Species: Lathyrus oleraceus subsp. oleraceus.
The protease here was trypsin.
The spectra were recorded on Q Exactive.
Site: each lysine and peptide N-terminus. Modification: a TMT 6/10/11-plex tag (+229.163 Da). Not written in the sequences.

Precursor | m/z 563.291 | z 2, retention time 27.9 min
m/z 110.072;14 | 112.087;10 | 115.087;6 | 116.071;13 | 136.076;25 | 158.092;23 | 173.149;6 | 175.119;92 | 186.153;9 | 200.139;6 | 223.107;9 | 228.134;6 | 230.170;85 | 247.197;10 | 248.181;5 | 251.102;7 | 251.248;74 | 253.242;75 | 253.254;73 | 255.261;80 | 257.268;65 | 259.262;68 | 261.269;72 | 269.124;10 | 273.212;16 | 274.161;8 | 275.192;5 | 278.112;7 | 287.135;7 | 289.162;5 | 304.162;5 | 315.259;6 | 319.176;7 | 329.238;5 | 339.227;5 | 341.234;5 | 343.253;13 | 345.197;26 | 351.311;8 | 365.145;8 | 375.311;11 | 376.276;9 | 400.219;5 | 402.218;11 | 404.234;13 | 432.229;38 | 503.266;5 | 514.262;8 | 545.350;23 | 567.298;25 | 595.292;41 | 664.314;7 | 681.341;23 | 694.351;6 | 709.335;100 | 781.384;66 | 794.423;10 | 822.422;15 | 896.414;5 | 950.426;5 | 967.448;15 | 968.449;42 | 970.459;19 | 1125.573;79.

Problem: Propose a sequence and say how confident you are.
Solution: N[+0.9840]SYNLER [99%]

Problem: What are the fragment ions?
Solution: 709.335 [b4]; 175.119 [y1]; 230.170 [cleaved tag]; 1125.573 [parent]; 781.384 [y6]; 595.292 [b3]; 432.229 [b2]; 345.197 [b1]; 567.298 [a3]; 136.076 [Y immonium]; 681.341 [a4]; 158.092 [y1-17]; 822.422 [b5]; 404.234 [a2]; 794.423 [a5]; 112.087 [R-17 immonium]; 514.262 [y4-17]; 365.145 [int. SYN]; 287.135 [y2-17]; 694.351 [y5]; 400.219 [y3-17]; 304.162 [y2]

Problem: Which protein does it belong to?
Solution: Convicilin (CVCA, P13915, Pisum sativum), residues 234 to 240 (other genes whose proteins hold it: 4).